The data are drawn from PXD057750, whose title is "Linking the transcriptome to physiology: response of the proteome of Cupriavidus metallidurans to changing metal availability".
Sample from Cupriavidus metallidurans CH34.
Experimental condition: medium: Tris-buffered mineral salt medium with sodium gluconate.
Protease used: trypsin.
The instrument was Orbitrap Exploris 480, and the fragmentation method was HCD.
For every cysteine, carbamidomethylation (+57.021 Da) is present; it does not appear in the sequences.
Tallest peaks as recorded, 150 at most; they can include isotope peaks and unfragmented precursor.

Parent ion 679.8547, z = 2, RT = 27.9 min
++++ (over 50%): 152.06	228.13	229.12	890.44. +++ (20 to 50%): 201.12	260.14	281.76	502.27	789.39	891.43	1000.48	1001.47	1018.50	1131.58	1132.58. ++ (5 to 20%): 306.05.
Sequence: VQIQTGTEAQQR
How sure: probable
Alternative assignments: none found
Molecular formula: C55H95N19O21
Monoisotopic mass: 1357.6950 Da
Error: -0.1 ppm
Cleavages seen: 5 of 11
Measured neutral mass: 1357.695 Da
Fragment matches: y8 = 890.44 | b2 = 228.13 | y7 = 789.39 | y10 13C = 1132.58 | y9 = 1018.50 | y4 = 502.27 | y10 = 1131.58 | y9-H2O = 1000.48 | y9-NH3 = 1001.47